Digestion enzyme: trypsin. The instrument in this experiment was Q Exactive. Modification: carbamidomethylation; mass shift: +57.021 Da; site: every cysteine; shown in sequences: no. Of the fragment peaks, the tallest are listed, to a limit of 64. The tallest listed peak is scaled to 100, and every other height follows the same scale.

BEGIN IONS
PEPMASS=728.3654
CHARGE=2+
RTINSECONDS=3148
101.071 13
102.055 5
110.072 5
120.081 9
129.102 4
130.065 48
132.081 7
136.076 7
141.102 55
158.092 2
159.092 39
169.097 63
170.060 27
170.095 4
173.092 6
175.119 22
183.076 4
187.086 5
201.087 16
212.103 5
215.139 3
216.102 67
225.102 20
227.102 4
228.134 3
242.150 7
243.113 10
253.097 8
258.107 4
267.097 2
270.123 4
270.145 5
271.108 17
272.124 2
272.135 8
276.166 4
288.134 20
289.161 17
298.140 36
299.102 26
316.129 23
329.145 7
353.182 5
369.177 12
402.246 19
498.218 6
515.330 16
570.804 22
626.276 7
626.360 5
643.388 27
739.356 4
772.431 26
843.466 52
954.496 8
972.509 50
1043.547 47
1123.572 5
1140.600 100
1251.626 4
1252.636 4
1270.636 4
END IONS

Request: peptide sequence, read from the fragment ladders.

The precursor at m/z 728.3654, charge 2+, has a neutral mass of 1454.716 Da.

y series from the C-terminal end, starting value H2O + H+ (19.018):
y1 175.119: +156.101 = R
y2 289.161: +114.042 = N
y3 402.246: +113.085 = L/I
y4 515.330: +113.084 = L/I
y5 643.388: +128.058 = Q
y6 772.431: +129.043 = E
y7 843.466: +71.035 = A
y8 972.509: +129.043 = E
y9 1043.547: +71.038 = A
y10 1140.600: +97.053 = P
MH+ exceeds the last y ion by 315.12, corresponding to a gap that may be E + W (this step gives no order)

So far the sequence reads <gap 315.12>PAEAEQLLNR, with masses in place of the unread parts. L = Leu or Ile.

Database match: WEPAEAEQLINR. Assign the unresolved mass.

315.12: WE, 315.122 by calculation
The whole peptide comes to 1454.715 Da, against 1454.716 measured.

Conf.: 0.99
Explained peaks: 101.071 Imm-Q, 102.055 Imm-E, 141.102 internal PA-CO, 158.092 y(1)-NH3, 159.092 Imm-W, 169.097 internal PA, 173.092 internal AE-CO, 175.119 y(1), 183.076 internal AE-H2O, 201.087 internal AE, 227.102 internal EP, 228.134 internal IN, 242.150 internal QL, 258.107 internal EQ, 272.124 internal AEA, 272.135 y(2)-NH3, 288.134 a(2), 289.161 y(2), 298.140 internal EPA, 316.129 b(2), 329.145 internal AEQ, 369.177 internal PAEA, 402.246 y(3), 498.218 internal PAEAE, 515.330 y(4), 570.804 y(10) 2+, 626.276 internal PAEAEQ, 626.360 y(5)-NH3, 643.388 y(5), 772.431 y(6), 843.466 y(7), 954.496 y(8)-H2O, 972.509 y(8), 1043.547 y(9), 1123.572 y(10)-NH3, 1140.600 y(10), 1251.626 y(11)-H2O, 1252.636 y(11)-H2O isotope